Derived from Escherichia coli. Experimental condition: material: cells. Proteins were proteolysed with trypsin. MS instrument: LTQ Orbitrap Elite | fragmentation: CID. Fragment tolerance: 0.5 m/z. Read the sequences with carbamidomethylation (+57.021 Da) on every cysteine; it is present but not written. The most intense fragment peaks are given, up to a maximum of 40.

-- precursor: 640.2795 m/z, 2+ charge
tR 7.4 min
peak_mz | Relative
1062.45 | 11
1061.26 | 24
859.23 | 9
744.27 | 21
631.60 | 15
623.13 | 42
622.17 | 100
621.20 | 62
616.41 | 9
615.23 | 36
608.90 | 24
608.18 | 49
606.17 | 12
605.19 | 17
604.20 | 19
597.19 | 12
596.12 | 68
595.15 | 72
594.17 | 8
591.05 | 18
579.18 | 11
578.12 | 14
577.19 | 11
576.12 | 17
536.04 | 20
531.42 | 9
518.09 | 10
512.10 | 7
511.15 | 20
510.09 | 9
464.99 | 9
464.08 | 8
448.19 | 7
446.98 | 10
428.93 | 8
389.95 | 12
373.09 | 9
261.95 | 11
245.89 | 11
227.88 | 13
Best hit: AM[+15.9949]SDDEPKQDK, 99%
Modifications: oxidation on M2 | Elemental formula: C50H82N14O23S | Calculated monoisotopic mass: 1278.5398 Da | Cleavages seen: 7 of 10 | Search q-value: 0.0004 | From protein: Sec-independent protein translocase protein TatA (tatA, P69430)
Matched peaks:
m/z 261.95: y2
m/z 373.09: y3-17 or y6^2+
m/z 389.95: y3
m/z 518.09: y4
m/z 536.04: b5
m/z 615.23: y5
m/z 616.41: y5 isotope
m/z 744.27: y6
m/z 859.23: y7
m/z 1061.26: y9
m/z 1062.45: y9 isotope